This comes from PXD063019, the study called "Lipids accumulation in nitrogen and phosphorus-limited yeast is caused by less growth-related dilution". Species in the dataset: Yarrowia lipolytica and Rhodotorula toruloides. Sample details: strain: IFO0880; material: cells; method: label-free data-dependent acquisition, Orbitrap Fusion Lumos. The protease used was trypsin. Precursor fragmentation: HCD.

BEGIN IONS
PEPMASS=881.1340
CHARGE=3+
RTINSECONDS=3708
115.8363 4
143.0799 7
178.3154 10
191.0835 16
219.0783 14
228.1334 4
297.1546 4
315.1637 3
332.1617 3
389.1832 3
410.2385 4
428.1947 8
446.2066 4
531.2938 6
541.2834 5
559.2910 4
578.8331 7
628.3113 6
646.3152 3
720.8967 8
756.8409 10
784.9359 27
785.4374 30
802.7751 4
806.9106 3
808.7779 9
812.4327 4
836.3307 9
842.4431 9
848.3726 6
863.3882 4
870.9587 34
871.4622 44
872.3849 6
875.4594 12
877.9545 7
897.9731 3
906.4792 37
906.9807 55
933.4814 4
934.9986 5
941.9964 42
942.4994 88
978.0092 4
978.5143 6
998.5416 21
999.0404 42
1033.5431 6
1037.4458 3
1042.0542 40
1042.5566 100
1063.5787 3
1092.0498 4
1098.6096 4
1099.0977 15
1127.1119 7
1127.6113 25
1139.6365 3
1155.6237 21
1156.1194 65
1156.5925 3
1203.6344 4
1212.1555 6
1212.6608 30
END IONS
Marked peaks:
mz,ion
191.0835,a2
219.0783,b2
228.1334,int LGG
315.1637,int GGLS
332.1617,b3
389.1832,b4
428.1947,b5-H2O
446.2066,b5
531.2938,a6
541.2834,b6-H2O
559.2910,b6
578.8331,y10 2+
628.3113,b7-H2O
646.3152,b7
720.8967,y14 2+
784.9359,y16 2+
785.4374,y16 2+ isotope
812.4327,b9-H2O
842.4431,y17 2+
870.9587,y18 2+
871.4622,y18 2+ isotope
875.4594,prec-NH3 3+
897.9731,y19-NH3 2+
906.4792,y19 2+
906.9807,y19 2+ isotope
933.4814,y20-NH3 2+
941.9964,y20 2+
942.4994,y20 2+ isotope
998.5416,y21 2+
999.0404,y21 2+ isotope
1033.5431,y22-NH3 2+
1042.0542,y22 2+
1098.6096,y23 2+
1127.1119,y24 2+
1139.6365,y10-NH3
1155.6237,y25 2+
1203.6344,y26-NH3 2+
1212.1555,y26 2+
Top candidate: SMLGGLSLAAGDGAGGAVPTSRPARPFK (0.90)
PTMs: none
Chemical formula: C114H189N35O35S
Theoretical neutral mass: 2640.3806 Da
Precursor mass error: -0.2 ppm
Matched intensity: 65%
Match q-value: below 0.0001
Source protein: BY PROTMAP: gi|647398831|emb|CDR43065.1| RHTO0S07e07668g1_1 [Rhodosporidium toruloides] (FGENESH: predicted gene_7.250, A0A0K3CE36)
Organism: Rhodotorula toruloides
Neutral mass: 2640.380 Da